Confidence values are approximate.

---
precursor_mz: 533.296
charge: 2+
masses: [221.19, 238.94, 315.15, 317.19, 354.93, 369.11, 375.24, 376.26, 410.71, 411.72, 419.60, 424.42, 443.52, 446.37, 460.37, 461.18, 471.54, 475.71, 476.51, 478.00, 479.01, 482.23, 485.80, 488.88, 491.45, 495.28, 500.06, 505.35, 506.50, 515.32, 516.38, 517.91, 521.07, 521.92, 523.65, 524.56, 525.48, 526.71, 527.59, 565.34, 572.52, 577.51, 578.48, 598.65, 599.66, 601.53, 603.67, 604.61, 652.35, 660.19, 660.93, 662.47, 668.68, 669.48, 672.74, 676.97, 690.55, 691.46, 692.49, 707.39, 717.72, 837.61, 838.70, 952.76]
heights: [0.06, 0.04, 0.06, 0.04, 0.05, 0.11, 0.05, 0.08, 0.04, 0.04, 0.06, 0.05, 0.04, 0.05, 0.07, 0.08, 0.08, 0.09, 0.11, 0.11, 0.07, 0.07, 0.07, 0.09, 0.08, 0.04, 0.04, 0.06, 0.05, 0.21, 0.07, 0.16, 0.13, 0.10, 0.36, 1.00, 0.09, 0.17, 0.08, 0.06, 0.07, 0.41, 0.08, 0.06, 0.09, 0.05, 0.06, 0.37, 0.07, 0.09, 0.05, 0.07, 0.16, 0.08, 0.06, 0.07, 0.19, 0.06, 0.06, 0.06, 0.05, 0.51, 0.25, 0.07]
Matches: {"LDFLTSELK": 0.98}
Calculated monoisotopic mass: 1064.5754 Da
Explained intensity: 38%
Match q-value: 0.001
Organism: Selaginella moellendorffii
Neutral mass: 1064.577 Da
Order taken from the database: S6-K9
Ions assigned: 476.51 = y4; 577.51 = y5; 690.55 = y6; 837.61 = y7; 952.76 = y8; 376.26 = b3; 572.52 = b5-H2O; 524.56 = precursor-H2O++; 578.48 = y5 isotope; 691.46 = y6 isotope; 838.70 = y7 isotope

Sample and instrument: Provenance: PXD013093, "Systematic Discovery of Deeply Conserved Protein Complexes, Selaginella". Species of origin: Selaginella moellendorffii. Conditions of this sample: run type: fraction series; material: green tissue; extract: native protein extract, size exclusion chromatography; fraction: SEC fraction 12. Digestion enzyme: trypsin. Measurements were performed with Orbitrap Fusion Lumos as the instrument. Fragment m/z values are accurate only to about 0.5.